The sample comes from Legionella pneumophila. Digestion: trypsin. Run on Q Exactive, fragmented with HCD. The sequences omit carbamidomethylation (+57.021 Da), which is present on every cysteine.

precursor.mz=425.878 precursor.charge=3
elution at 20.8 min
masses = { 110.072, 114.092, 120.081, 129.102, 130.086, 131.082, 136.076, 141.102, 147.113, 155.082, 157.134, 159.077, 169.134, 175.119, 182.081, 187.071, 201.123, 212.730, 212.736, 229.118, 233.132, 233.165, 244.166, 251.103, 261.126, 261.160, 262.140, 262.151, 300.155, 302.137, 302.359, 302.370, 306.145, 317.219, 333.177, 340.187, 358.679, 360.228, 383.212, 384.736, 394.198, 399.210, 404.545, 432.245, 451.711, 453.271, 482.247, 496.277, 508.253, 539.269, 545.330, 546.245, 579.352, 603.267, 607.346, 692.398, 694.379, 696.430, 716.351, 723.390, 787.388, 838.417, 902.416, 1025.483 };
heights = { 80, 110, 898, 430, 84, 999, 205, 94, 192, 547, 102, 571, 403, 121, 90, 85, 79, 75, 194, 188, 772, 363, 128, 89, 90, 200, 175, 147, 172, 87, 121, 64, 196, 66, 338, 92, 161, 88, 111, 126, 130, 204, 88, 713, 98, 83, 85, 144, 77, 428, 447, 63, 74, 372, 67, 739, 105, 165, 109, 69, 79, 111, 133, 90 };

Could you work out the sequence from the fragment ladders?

Charge 3+ and m/z 425.878 put the neutral mass of the precursor at 1274.612 Da.

The y series is read from the C-terminus and starts from water plus a proton (19.018):
y1 175.119: +156.101 = R
y2 262.151: +87.032 = S
y3 399.210: +137.059 = H
y4 546.245: +147.035 = M(+15.99)
y5 603.267: +57.022 = G
y6 716.351: +113.084 = L/I
y7 787.388: +71.037 = A
y8 902.416: +115.028 = D
From the end of the y ladder to the whole peptide (MH+): 373.20 = an unread stretch

Combined: <373.20>DALGM(+15.99)HSR. These steps give only the mass of each gap. L is written for L/I.

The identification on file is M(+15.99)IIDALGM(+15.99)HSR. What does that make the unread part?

373.20 Da is M(+15.99)II, whose residues add up to 373.204.
Calculated mass 1274.611 Da; observed 1274.612 Da.

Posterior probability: 0.99
Ion assignments:
ion	m/z
y1	175.119
y2	262.151
y3	399.210
y4	546.245
y5	603.267
y5++	302.137
y6	716.351
y6++	358.679
y7	787.388
y7++	394.198
y8	902.416
y8++	451.711
y9++	508.253
b2	261.126
y4-CH4SO	482.247
y5-CH4SO	539.269
y7-CH4SO	723.390
y8-CH4SO	838.417
b5-CH4SO	496.277
a2	233.132
precursor-CH4SO+++	404.545
imm H	110.072